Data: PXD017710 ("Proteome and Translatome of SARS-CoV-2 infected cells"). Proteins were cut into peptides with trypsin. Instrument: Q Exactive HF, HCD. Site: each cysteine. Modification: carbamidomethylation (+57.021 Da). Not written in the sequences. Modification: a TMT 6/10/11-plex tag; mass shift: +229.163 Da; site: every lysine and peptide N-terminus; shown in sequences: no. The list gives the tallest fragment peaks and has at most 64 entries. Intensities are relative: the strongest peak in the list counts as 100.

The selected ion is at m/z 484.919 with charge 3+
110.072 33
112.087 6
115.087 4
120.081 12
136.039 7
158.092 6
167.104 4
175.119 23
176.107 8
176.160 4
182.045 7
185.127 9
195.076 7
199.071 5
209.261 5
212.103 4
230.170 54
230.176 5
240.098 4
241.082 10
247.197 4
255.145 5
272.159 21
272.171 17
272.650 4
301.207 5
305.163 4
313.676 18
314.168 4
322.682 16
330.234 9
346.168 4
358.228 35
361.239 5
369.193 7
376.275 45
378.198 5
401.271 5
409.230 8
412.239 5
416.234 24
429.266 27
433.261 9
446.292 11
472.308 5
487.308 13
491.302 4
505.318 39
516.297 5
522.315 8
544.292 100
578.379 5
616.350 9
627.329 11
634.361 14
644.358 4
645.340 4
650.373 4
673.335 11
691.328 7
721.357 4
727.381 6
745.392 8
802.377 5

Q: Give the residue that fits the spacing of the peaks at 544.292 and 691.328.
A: The two peaks differ by 147.036; this matches methionine (M) with oxidation, residue mass 147.035.

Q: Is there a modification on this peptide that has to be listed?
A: Yes, report oxidation on M4.

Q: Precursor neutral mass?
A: Multiplying (m/z − 1.00728) by 3 gives a neutral mass of 1451.735 Da.

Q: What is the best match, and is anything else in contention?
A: QADM(ox)QEEK (confidence 0.99)

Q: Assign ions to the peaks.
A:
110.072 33 unassigned
112.087 6 unassigned
115.087 4 unassigned
120.081 12 unassigned
136.039 7 unassigned
158.092 6 unassigned
167.104 4 unassigned
175.119 23 unassigned
176.107 8 unassigned
176.160 4 unassigned
182.045 7 unassigned
185.127 9 unassigned
195.076 7 unassigned
199.071 5 unassigned
209.261 5 unassigned
212.103 4 unassigned
230.170 54 tag ion
230.176 5 unassigned
240.098 4 unassigned
241.082 10 unassigned
247.197 4 unassigned
255.145 5 unassigned
272.159 21 unassigned
272.171 17 unassigned
272.650 4 unassigned
301.207 5 unassigned
305.163 4 unassigned
313.676 18 unassigned
314.168 4 unassigned
322.682 16 unassigned
330.234 9 a1
346.168 4 unassigned
358.228 35 b1
361.239 5 unassigned
369.193 7 unassigned
376.275 45 y1
378.198 5 unassigned
401.271 5 a2
409.230 8 unassigned
412.239 5 b2-NH3
416.234 24 unassigned
429.266 27 b2
433.261 9 unassigned
446.292 11 unassigned
472.308 5 unassigned
487.308 13 y2-H2O
491.302 4 unassigned
505.318 39 y2
516.297 5 a3
522.315 8 unassigned
544.292 100 b3
578.379 5 unassigned
616.350 9 y3-H2O
627.329 11 b4-CH4SO
634.361 14 y3
644.358 4 unassigned
645.340 4 unassigned
650.373 4 unassigned
673.335 11 unassigned
691.328 7 b4
721.357 4 unassigned
727.381 6 unassigned
745.392 8 y4-NH3
802.377 5 unassigned
Likely interfering peptide: ADQEEQIHPR, charge 3, m/z 484.59; its peaks: y1 = 175.119, y2 = 272.171, y3 = 409.230, b2 = 416.234, y4 = 522.315, y5 = 650.373, b4 = 673.335, b5 = 802.377